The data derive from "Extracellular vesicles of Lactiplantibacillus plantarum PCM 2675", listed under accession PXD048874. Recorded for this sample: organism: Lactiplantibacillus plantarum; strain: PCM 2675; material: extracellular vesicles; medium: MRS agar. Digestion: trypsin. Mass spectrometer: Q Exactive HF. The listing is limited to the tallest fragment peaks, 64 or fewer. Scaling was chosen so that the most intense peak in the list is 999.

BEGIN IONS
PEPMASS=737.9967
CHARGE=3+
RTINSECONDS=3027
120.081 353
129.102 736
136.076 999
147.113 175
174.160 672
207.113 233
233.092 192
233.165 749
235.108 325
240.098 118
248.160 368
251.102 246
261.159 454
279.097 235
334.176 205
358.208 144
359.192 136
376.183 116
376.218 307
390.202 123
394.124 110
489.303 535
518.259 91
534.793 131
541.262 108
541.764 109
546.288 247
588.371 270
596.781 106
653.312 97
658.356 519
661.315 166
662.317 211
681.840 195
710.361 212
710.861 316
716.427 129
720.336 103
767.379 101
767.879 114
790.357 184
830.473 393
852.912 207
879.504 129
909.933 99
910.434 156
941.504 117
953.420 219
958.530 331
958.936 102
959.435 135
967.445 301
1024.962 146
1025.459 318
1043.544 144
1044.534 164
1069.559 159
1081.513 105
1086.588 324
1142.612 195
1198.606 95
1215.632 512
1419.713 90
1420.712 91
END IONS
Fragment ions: {"147.113": "y_1", "376.183": "y_3", "546.288": "y_5", "661.315": "y_6", "790.357": "y_7", "953.420": "y_8", "1081.513": "y_9", "541.262": "y_9++", "1419.713": "y_12", "710.361": "y_12++", "767.379": "y_13++", "852.912": "y_15++", "909.933": "y_16++", "967.445": "y_17++", "1024.962": "y_18++", "279.097": "b_2", "394.124": "b_3", "129.102": "y_1-H2O", "596.781": "y_10-NH3++", "958.936": "y_17-NH3++", "251.102": "a_2", "136.076": "immonium Y", "541.764": "y_9++ isotope", "710.861": "y_12++ isotope", "767.879": "y_13++ isotope", "910.434": "y_16++ isotope", "959.435": "y_17-NH3++ isotope", "1025.459": "y_18++ isotope", "1420.712": "y_12 isotope"}
Proposed sequence: YDDNGNNPIQKYEDGLNDK
Confidence: very strong, 99%
Next best: -
Modified residues: none | Mass error: -1.5 ppm | Matched intensity: 40% | Bonds covered: 13 of 18 | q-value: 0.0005 | Order not fixed by the main ion series: G5-N6, P8-Q10, G15-L16, N17-D18
Further peaks fit a co-eluting peptide: FLEQQNQVLQTK/2 at m/z 738.40, with y_2 248.160, b_2 261.159, y_3 376.218, b_3 390.202, y_4 489.303, b_4 518.259, y_5 588.371, y_6 716.427, y_7 830.473, y_8 958.530, y_9 1086.588, y_10 1215.632